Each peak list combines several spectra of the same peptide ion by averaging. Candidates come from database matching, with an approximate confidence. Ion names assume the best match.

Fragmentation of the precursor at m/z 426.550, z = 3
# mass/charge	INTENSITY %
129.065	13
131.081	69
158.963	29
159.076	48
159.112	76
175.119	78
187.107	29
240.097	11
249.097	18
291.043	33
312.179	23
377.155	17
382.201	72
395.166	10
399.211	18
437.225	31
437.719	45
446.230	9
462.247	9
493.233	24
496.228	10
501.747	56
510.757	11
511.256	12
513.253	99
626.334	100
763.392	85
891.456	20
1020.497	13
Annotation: 175.12 is y1 +R, 312.18 is y2 +H, 399.21 is y3 +S, 513.25 is y4 +N, 626.33 is y5 +I, 763.39 is y6 +H, 382.20 is y6²⁺, 891.46 is y7 +Q, 446.23 is y7²⁺, 1020.50 is y8 +E, 510.76 is y8²⁺, 159.08 is b2 +AS, 496.23 is y4-NH3, 437.23 is y7-H2O²⁺, 437.72 is y7-NH3²⁺, 501.75 is y8-H2O²⁺, 131.08 is a2, 159.11 is int. SV-CO, 187.11 is int. SV, 377.16 is int. EQH-H2O, 395.17 is int. EQH, 511.26 is y8²⁺ isotope
Suggested sequence: ASVEQHINSHR
Conf.: 0.99
Modifications: none
Intensity explained: 87%
Protein's organism: Homo sapiens

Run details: Taxon: Homo sapiens. Tandem mass spectra were obtained by HCD.